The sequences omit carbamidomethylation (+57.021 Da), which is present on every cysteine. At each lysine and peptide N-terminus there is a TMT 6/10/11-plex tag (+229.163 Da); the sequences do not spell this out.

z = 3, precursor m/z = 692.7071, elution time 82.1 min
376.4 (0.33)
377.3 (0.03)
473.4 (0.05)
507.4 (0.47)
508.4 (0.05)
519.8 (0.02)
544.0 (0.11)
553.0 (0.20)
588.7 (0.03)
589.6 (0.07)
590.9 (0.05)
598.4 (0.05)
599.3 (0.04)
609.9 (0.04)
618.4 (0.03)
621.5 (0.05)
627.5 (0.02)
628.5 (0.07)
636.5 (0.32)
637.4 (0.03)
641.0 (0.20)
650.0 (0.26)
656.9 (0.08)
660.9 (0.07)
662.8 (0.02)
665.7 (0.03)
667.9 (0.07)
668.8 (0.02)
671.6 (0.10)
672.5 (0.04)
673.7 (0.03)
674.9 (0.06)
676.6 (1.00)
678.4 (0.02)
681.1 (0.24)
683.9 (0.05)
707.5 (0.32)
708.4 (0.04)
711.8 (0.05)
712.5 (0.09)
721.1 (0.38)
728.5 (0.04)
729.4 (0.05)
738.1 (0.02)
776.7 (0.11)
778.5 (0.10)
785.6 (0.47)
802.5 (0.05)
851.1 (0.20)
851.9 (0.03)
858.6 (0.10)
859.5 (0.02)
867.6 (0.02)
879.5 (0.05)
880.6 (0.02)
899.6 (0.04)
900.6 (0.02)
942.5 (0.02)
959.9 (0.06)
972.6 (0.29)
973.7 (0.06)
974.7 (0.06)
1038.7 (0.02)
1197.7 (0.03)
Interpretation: AVEVTENPQTAAEMK
Match confidence: secure, 99%
Competing matches: none
Modifications: only the fixed ones
Formula: C83[13C]8H152N20[15N]2O30S
Precursor mass error: +1.0 ppm
Protein's organism: Homo sapiens
Precursor neutral mass: 2075.099 Da
Annotation:
376.4 (0.33) y(1)
377.3 (0.03) y(1) isotope
473.4 (0.05) unknown
507.4 (0.47) y(2)
508.4 (0.05) y(2) isotope
519.8 (0.02) unknown
544.0 (0.11) y(8)-H2O^2
553.0 (0.20) y(8)^2
588.7 (0.03) unknown
589.6 (0.07) unknown
590.9 (0.05) unknown
598.4 (0.05) unknown
599.3 (0.04) unknown
609.9 (0.04) y(9)^2
618.4 (0.03) y(3)-H2O
621.5 (0.05) unknown
627.5 (0.02) unknown
628.5 (0.07) b(4)
636.5 (0.32) y(3)
637.4 (0.03) y(3) isotope
641.0 (0.20) b(10)-H2O^2
650.0 (0.26) b(10)^2
656.9 (0.08) unknown
660.9 (0.07) unknown
662.8 (0.02) unknown
665.7 (0.03) unknown
667.9 (0.07) unknown
668.8 (0.02) unknown
671.6 (0.10) unknown
672.5 (0.04) unknown
673.7 (0.03) unknown
674.9 (0.06) unknown
676.6 (1.00) b(11)-H2O^2
678.4 (0.02) unknown
681.1 (0.24) unknown
683.9 (0.05) unknown
707.5 (0.32) y(4)
708.4 (0.04) y(4) isotope
711.8 (0.05) unknown
712.5 (0.09) unknown
721.1 (0.38) b(12)^2
728.5 (0.04) unknown
729.4 (0.05) b(5)
738.1 (0.02) unknown
776.7 (0.11) b(13)-H2O^2
778.5 (0.10) y(5)
785.6 (0.47) b(13)^2
802.5 (0.05) unknown
851.1 (0.20) b(14)^2
851.9 (0.03) unknown
858.6 (0.10) b(6)
859.5 (0.02) b(6) isotope
867.6 (0.02) unknown
879.5 (0.05) y(6)
880.6 (0.02) y(6) isotope
899.6 (0.04) unknown
900.6 (0.02) unknown
942.5 (0.02) unknown
959.9 (0.06) unknown
972.6 (0.29) b(7)
973.7 (0.06) b(7) isotope
974.7 (0.06) unknown
1038.7 (0.02) unknown
1197.7 (0.03) b(9)

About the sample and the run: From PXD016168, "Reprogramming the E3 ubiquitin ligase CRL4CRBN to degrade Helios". The sample was sourced from Homo sapiens. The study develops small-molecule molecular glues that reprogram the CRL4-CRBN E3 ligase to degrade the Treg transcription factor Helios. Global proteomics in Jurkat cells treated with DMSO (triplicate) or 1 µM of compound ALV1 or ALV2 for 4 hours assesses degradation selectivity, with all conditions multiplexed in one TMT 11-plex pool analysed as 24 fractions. Sample conditions: run type: fraction series; strain: Jurkat; material: cells; health: T-cell acute lymphoblastic leukemia cell line; time: 4 hours; tmt channels: vehicle (DMSO) x3, ALV1 1 µM, ALV2 1 µM; fraction: 24. Proteolytic enzyme: trypsin. Spectra were recorded on Orbitrap Fusion Lumos using CID fragmentation. Fragment m/z values are accurate only to about 0.5.